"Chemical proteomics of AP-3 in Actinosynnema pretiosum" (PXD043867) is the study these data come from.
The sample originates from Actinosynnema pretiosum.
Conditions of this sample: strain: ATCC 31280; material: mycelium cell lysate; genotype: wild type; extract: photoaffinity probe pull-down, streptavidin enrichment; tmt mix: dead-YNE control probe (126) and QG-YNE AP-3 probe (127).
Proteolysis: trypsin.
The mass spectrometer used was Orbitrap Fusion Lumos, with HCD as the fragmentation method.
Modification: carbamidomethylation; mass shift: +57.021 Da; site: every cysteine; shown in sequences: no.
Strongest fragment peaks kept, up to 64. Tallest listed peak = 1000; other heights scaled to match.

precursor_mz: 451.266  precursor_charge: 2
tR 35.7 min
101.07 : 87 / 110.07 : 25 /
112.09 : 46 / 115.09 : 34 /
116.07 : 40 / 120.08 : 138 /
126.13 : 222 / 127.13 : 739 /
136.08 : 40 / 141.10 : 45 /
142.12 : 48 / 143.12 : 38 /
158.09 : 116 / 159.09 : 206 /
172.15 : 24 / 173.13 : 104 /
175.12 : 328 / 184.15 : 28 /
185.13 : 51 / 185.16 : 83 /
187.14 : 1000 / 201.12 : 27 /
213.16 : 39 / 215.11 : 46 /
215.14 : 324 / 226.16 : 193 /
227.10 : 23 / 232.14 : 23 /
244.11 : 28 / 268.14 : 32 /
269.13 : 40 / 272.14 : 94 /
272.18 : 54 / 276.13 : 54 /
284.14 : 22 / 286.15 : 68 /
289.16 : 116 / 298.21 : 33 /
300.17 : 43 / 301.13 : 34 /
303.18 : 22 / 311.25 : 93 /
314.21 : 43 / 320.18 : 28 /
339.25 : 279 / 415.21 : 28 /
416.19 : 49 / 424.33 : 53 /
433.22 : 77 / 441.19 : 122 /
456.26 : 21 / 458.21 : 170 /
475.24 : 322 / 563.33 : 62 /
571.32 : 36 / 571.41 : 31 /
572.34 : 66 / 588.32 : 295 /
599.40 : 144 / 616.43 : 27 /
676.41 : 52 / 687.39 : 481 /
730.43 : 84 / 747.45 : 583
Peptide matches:
1. TIVLWGGR | 99%
Matched intensity: 50%; Bonds covered: 6 of 7; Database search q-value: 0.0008; From protein: Xylose isomerase (xylA, A0AA45LBJ1); Measured neutral mass: 900.517 Da; Stretches of unproven order: T1-I2
Matched peaks: a2+ at 187.14 | y6+ at 687.39 | y1+ at 175.12 | b2+ at 215.14 | y4+ at 475.24 | y5+ at 588.32 | imm. W at 159.09 | y4-NH3+ at 458.21 | y1-NH3+ at 158.09 | y3+ at 289.16 | y3-NH3+ at 272.14 | internal IV-CO at 185.16 | y5-NH3++ at 286.15 | internal LW-CO at 272.18 | imm. R-NH3 at 112.09 | y2-NH3+ at 215.11 | b3+ at 314.21 | internal LW at 300.17 | internal IV at 213.16 | internal WGG at 301.13 | internal WG at 244.11 | y2+ at 232.14 | internal VLWG at 456.26